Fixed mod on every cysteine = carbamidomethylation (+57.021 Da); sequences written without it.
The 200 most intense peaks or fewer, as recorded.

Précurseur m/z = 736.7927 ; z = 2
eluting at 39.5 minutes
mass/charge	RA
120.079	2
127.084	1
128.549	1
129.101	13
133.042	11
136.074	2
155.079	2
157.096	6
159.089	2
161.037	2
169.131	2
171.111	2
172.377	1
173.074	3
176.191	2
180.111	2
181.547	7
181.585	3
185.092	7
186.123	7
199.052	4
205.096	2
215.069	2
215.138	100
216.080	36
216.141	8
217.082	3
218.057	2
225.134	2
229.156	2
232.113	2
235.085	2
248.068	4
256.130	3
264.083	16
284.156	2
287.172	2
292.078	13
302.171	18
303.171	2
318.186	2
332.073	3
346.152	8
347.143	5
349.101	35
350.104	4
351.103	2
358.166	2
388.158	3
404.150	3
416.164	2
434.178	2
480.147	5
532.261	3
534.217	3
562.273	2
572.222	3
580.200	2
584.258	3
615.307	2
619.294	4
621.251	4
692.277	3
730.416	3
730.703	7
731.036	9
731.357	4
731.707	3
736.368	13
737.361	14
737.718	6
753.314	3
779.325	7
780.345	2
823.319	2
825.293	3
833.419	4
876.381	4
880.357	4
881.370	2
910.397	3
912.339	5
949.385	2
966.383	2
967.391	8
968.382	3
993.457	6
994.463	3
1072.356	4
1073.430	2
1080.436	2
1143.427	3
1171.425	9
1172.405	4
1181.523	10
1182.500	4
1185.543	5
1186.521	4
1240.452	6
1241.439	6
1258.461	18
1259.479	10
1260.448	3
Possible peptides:
  CMGMCGKSCVSPV, 99%
Formula: C56H97N17O19S5 | Monoisotopic mass: 1471.5750 Da | Precursor error: -2.8 ppm | Intensity explained: 51% | Bonds covered: 9 of 12 | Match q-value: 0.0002 | From protein: Antileukoproteinase (SLPI, P03973) | Protein's organism: Homo sapiens
Peaks accounted for: 215.138 y2 +PV, 302.171 y3 +S, 833.419 y8, 993.457 y9 +C, 1181.523 y11 +GM, 292.078 b2 +CM, 349.101 b3 +G, 480.147 b4 +M, 825.293 b7 +CGK, 912.339 b8 +S, 1072.356 b9 +C, 1171.425 b10 +V, 1258.461 b11 +S, 284.156 y3-H2O, 404.150 b7-H2O²⁺, 1240.452 b11-H2O, 1241.439 b11-NH3, 133.042 a1, 264.083 a2, 1143.427 a10, 157.096 int. SP-CO, 185.092 int. SP, 186.123 int. GK, 347.143 int. SCV, 216.141 y2 isotope, 350.104 b3 isotope, 994.463 y9 isotope

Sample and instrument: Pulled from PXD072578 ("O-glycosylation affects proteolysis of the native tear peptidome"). The sample was taken from Homo sapiens. The sample: material: tear fluid; extract: endogenous peptides (10 kDa filtrate). Which protease was used? None; the peptides were measured undigested. Fragmentation: HCD; instrument: Orbitrap Eclipse.